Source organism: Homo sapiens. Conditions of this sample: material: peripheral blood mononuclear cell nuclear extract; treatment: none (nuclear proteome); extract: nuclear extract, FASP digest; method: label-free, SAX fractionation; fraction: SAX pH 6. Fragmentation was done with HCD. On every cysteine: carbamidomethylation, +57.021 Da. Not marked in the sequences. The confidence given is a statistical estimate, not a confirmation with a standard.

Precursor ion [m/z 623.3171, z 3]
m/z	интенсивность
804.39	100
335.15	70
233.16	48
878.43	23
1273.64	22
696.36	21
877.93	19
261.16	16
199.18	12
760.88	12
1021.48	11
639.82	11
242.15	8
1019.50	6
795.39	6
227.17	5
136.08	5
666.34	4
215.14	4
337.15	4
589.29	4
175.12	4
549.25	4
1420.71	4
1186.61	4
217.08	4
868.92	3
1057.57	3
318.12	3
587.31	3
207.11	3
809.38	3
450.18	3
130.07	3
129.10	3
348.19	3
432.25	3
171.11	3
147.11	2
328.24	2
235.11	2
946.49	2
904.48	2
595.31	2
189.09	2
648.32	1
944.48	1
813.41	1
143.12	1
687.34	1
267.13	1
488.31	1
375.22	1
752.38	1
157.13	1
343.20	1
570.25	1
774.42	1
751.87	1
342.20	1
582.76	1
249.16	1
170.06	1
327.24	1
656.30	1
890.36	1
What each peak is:
175.12,y1
207.11,int FS-CO
215.14,int LT
217.08,y3-NH3 2+
233.16,a2
235.11,int FS
261.16,b2
318.12,y2-NH3
335.15,y2
348.19,b3
450.18,y3
549.25,y4
589.29,y9 2+
639.82,y10 2+
648.32,y5
696.36,y11 2+
751.87,y12-H2O 2+
752.38,y12-H2O 2+ isotope
760.88,y12 2+
795.39,y6
804.39,y13 2+
868.92,y14-H2O 2+
877.93,y14 2+
878.43,y14 2+ isotope
1021.48,y8
Proposed peptides: {"LFSELTRPEFVVDCR": "confident"}
Modifications: only the fixed ones | Formula: C83H130N22O25S | Calculated monoisotopic mass: 1866.9298 Da